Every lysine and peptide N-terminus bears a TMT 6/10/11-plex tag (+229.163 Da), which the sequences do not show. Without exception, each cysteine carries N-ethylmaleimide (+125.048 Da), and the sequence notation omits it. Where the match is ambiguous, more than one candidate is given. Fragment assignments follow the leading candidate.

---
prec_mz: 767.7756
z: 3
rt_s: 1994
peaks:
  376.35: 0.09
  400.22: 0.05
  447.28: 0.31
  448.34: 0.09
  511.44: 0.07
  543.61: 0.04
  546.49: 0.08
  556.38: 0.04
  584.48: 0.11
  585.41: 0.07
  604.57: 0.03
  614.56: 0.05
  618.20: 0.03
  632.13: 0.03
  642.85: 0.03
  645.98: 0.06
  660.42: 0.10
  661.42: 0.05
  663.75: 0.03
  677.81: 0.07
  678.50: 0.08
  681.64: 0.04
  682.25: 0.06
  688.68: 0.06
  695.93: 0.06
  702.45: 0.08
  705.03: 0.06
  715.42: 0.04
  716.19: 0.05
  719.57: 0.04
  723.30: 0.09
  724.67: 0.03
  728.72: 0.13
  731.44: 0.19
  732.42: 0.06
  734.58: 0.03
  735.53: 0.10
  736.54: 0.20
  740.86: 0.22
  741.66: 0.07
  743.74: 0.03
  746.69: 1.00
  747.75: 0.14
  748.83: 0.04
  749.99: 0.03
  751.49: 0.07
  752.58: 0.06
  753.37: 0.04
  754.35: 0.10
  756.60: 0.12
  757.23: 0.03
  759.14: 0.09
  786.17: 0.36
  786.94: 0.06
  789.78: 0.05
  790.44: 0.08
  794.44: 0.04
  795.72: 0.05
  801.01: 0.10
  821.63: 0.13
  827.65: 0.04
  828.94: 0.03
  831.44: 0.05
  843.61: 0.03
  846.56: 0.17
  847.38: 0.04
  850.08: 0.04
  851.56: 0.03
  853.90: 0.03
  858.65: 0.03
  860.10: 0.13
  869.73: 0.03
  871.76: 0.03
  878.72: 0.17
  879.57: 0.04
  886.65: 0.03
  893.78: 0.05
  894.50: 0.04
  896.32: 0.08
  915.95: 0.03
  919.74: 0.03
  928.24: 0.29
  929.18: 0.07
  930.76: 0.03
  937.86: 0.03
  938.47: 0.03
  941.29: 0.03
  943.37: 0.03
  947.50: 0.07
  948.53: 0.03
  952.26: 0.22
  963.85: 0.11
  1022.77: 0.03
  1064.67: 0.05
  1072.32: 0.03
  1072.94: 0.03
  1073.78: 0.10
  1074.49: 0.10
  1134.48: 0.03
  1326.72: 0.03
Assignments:
y1	376.35
y2	447.28
y3	546.49
y4	660.42
y5	731.44
y6	846.56
y7	947.50
y12^2	754.35
b3	584.48
b5	794.44
b11^2	728.72
b12^2	786.17
b13^2	821.63
b14^2	878.72
b15^2	928.24
b16^2	963.85
a3	556.38
y2 M+1	448.34
y4 M+1	661.42
y5 M+1	732.42
y6 M+1	847.38
y7 M+1	948.53
Assignment: RVVPLVQM(ox)GETDANVAK
Probability correct: 99%
Mods: oxidation on M8
Molecular formula: C94[13C]8H175N25[15N]2O30S
Calculated mass: 2300.2928 Da
Backbone bonds with an ion: 9 of 16
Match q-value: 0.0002
Stretches of unproven order: R1-V3, P4-L5, V6-E10

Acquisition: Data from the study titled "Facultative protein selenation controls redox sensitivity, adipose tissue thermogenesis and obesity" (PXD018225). organism=Mus musculus. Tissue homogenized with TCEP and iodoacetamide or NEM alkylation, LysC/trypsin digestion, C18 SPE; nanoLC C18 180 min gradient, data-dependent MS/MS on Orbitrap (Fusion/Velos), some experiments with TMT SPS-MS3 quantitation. Proteolysis: trypsin. Precursors were fragmented using CID; instrument: LTQ Orbitrap Velos. Fragments were measured at unit resolution, so match them within 0.5 m/z.